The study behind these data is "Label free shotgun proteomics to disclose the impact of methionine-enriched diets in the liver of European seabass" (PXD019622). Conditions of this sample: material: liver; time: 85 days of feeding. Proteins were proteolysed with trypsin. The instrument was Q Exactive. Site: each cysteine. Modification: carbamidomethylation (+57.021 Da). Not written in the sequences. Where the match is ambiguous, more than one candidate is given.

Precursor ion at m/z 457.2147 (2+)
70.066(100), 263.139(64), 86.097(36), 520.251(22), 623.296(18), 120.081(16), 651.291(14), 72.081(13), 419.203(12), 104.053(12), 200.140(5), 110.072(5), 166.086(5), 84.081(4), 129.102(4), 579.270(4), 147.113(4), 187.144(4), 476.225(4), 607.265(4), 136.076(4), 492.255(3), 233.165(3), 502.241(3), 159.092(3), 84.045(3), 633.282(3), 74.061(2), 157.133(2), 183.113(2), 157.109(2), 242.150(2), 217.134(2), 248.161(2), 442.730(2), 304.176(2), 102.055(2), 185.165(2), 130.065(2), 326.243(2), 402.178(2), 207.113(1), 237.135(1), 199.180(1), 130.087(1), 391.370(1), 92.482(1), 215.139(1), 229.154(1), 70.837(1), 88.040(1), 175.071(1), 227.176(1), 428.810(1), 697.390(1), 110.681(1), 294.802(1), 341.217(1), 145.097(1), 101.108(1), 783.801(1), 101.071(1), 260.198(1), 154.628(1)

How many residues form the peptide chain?
Residues: 7.

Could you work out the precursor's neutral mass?
Mass (neutral) 912.415 Da, computed as (m/z − 1.00728) × 2.

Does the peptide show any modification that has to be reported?
None to report.

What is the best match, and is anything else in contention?
1. RFDTMPF (95%)

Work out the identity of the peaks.
70.066 imm P, 263.139 y2, 520.251 b4, 623.296 a5, 120.081 imm F, 651.291 b5, 419.203 b3, 104.053 imm M, 166.086 y1, 492.255 a4, 502.241 b4-H2O, 633.282 b5-H2O, 74.061 imm T, 304.176 b2, 402.178 b3-NH3, 88.040 imm D

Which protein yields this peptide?
Proliferation-associated 2G4, b (A0A8C4ETN3), residues 242 to 248; the same sequence is also encoded elsewhere (other genes: 2).